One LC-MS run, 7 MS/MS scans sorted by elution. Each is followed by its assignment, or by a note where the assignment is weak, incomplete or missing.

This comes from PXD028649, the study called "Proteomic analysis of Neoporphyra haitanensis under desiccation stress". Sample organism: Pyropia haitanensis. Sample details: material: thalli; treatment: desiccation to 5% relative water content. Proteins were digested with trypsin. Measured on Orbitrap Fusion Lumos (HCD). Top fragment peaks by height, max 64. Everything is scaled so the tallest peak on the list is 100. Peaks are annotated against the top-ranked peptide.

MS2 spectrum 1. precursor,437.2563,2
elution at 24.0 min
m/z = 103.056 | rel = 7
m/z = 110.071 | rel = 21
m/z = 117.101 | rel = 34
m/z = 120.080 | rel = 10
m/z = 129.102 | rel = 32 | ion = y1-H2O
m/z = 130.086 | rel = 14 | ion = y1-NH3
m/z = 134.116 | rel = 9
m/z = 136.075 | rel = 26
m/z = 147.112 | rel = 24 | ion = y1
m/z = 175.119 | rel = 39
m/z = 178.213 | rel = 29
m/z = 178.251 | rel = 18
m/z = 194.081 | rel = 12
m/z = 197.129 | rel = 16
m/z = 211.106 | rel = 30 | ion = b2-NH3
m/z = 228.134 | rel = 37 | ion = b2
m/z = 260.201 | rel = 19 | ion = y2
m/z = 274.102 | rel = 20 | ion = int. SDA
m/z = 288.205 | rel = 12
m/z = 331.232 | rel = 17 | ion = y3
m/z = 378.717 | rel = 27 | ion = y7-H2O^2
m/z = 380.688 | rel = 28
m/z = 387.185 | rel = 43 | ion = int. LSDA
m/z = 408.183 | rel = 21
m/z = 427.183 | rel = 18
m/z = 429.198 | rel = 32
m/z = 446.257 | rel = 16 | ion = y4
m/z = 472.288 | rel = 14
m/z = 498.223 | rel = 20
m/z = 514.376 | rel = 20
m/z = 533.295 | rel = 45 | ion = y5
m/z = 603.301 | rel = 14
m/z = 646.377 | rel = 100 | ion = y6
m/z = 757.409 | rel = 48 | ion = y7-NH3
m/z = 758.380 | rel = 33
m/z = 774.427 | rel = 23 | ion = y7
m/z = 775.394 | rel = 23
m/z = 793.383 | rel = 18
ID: VQLSDALK, 0.99
Mass error: +1.5 ppm; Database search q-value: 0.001

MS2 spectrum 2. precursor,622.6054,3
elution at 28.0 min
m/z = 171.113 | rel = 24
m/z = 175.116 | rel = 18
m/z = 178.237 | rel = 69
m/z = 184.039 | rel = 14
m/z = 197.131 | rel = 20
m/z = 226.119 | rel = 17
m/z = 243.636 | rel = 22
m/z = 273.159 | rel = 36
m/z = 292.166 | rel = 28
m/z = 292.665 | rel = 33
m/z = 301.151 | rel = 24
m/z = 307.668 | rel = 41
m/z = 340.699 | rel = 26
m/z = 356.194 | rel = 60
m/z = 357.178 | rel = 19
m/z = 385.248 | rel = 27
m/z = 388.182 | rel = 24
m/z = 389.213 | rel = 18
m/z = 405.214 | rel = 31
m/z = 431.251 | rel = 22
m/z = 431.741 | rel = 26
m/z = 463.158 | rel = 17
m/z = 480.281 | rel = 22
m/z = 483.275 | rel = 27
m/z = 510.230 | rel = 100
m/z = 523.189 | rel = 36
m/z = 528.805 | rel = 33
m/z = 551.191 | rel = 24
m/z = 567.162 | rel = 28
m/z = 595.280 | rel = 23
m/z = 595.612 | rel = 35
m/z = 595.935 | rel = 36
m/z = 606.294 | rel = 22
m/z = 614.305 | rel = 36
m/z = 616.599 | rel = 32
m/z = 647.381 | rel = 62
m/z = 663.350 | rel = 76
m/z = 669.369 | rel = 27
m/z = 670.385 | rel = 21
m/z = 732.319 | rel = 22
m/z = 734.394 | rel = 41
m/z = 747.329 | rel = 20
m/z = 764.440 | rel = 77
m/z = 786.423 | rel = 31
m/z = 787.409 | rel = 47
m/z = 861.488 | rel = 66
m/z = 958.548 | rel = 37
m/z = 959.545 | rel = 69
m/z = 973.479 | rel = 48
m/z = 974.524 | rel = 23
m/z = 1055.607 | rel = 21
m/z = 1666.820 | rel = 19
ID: no confident match

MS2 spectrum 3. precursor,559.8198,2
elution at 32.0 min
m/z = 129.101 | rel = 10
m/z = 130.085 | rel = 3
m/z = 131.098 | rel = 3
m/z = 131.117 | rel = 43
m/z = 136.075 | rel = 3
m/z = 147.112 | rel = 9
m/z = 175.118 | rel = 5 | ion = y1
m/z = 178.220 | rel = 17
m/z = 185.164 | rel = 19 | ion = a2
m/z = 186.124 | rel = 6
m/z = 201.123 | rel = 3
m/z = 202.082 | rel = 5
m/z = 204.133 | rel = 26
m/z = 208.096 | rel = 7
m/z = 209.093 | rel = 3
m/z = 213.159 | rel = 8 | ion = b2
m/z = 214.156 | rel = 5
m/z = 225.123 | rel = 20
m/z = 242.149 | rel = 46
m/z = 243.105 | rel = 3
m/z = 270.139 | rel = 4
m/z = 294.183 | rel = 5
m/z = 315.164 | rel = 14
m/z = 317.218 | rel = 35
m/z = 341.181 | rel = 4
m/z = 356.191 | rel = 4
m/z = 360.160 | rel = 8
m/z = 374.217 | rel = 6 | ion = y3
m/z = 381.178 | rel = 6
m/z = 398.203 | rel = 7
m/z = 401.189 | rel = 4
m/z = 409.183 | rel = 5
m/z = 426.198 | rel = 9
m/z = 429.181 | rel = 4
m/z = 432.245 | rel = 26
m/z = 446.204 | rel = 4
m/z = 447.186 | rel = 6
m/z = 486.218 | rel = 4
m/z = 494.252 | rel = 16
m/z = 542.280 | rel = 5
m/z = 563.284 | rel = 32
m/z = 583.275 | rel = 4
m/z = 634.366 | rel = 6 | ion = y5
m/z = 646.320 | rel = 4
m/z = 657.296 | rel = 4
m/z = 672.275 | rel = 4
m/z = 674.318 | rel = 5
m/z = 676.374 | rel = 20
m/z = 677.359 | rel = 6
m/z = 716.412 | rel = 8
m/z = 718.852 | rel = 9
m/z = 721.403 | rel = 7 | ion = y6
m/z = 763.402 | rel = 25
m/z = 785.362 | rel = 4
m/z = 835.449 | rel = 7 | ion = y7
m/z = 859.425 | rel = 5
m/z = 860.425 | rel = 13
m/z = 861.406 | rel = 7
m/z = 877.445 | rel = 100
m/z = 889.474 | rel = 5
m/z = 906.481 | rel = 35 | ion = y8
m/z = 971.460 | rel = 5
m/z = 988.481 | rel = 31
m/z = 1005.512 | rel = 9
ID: LVANSFLAQR, 0.90
Mass error: +0.6 ppm; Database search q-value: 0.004
Likely also present: LQNSLMDIGK [z=2] - y1 147.11, y2 204.13, b2 242.15, y3 317.22, b3 356.19, y4 432.25, y5 563.28, y6 676.37, y7 763.40, y8 877.45, y9 1005.51

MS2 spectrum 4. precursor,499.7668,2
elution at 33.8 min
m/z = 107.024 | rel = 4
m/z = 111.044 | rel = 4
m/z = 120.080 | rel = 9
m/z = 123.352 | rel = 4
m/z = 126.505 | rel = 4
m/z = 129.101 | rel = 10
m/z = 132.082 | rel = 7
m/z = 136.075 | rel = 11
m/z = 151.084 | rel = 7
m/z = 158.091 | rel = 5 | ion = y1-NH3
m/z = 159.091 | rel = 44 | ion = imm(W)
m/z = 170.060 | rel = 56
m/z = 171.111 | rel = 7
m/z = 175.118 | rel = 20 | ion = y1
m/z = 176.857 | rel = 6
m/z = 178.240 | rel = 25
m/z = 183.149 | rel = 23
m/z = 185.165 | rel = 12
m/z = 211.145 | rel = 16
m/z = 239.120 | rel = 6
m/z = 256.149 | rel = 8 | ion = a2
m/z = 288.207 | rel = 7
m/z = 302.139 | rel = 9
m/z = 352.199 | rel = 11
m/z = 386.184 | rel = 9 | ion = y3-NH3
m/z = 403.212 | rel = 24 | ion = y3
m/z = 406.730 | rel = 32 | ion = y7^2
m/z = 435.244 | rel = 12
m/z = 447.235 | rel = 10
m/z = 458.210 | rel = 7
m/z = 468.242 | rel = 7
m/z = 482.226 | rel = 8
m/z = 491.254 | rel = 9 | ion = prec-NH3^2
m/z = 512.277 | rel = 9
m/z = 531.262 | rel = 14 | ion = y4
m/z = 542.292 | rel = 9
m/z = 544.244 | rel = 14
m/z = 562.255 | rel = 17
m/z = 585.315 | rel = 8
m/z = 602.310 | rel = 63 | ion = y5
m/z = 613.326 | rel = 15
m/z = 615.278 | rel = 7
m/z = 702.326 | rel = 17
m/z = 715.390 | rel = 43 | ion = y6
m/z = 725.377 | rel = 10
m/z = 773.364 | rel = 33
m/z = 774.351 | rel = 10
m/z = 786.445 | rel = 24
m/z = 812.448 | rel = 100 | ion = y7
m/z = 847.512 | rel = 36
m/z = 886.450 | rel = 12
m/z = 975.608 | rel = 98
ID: WPLAQPMR, 0.98
Mass error: +2.3 ppm; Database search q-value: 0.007

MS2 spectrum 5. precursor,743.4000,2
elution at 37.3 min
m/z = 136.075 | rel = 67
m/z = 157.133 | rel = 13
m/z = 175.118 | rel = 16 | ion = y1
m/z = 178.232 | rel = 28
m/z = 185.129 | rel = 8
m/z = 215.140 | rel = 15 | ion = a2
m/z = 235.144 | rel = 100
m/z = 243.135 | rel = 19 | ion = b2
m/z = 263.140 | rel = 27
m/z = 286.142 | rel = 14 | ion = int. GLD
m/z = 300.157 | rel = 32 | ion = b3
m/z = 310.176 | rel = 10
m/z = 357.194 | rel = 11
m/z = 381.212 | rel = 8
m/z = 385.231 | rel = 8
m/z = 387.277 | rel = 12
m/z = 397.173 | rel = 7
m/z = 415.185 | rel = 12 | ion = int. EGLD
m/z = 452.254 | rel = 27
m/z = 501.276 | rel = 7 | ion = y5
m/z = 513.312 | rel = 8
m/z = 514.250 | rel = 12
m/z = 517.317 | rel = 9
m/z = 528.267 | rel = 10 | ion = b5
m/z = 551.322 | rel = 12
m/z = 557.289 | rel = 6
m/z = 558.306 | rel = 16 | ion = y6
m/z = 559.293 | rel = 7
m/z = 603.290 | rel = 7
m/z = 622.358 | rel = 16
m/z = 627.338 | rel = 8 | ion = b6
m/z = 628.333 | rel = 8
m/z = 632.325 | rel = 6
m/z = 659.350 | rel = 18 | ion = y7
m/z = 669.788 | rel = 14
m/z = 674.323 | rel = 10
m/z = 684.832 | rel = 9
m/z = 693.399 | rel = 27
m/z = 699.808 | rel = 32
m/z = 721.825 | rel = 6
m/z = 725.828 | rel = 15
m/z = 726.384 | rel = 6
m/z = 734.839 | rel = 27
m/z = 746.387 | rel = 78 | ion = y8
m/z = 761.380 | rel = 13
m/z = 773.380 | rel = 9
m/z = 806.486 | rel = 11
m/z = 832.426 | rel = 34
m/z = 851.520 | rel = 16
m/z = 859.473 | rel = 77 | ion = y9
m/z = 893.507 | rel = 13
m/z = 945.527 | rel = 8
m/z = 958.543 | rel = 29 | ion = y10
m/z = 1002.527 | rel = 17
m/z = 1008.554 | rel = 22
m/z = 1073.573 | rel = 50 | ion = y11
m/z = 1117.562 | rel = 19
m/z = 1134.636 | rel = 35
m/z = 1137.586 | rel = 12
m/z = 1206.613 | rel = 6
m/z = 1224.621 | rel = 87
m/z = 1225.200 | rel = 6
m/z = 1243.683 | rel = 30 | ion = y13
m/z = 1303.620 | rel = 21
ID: IEGLDVISTGPAGTR, 0.99
Mass error: +1.3 ppm; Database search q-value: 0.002

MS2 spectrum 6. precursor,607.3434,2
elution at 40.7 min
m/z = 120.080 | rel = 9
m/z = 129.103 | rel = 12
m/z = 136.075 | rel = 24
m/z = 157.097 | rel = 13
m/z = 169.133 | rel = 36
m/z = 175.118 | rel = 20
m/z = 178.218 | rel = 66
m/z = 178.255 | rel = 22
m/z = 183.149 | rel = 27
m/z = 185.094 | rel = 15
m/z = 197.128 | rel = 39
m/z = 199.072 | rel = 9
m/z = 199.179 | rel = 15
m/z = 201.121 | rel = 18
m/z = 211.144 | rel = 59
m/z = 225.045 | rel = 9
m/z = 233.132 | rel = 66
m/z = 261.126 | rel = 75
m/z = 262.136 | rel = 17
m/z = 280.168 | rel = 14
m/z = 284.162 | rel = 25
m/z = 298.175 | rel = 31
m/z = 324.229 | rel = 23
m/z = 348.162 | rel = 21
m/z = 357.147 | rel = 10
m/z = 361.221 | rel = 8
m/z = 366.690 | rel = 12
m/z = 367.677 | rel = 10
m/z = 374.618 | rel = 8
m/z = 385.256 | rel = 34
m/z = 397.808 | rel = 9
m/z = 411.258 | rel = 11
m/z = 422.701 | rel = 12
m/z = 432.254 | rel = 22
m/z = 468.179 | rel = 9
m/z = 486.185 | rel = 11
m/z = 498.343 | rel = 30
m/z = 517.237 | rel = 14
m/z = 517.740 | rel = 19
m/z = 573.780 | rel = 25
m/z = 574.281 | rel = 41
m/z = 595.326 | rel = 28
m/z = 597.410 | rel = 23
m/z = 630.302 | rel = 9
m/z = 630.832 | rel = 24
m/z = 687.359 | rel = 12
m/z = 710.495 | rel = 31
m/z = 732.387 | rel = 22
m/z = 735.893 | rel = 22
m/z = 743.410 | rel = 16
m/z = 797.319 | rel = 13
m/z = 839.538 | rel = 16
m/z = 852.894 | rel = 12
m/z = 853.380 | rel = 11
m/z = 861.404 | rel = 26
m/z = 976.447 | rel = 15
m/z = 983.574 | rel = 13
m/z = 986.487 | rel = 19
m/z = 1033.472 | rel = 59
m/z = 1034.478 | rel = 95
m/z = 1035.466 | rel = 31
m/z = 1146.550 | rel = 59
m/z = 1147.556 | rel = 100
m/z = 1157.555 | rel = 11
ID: no reliable match
Some peaks fit a peptide that may have been co-isolated: M[Oxidation]LSPLILGDEHYAVSR [z=3] - y1 175.12, b2 261.13, y3 361.22, y4 432.25, y8 976.45, y9 1033.47, y10 1146.55

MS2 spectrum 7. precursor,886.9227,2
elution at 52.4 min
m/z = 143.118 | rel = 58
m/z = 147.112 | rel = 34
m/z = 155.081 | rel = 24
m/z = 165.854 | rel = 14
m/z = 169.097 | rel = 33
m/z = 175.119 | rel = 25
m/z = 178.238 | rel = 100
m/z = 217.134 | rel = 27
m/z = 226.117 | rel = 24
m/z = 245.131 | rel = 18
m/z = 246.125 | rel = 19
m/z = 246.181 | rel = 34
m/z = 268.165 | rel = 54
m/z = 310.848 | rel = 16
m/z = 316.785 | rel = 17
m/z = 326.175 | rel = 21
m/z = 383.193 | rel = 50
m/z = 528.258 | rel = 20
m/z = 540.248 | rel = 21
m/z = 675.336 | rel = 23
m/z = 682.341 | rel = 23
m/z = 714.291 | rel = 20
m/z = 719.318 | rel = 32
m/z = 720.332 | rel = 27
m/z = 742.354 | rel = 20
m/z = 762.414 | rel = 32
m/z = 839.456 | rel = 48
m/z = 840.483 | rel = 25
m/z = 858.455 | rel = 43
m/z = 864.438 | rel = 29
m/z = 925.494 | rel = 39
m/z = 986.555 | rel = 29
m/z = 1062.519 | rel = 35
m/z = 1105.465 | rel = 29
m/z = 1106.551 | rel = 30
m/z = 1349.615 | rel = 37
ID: unknown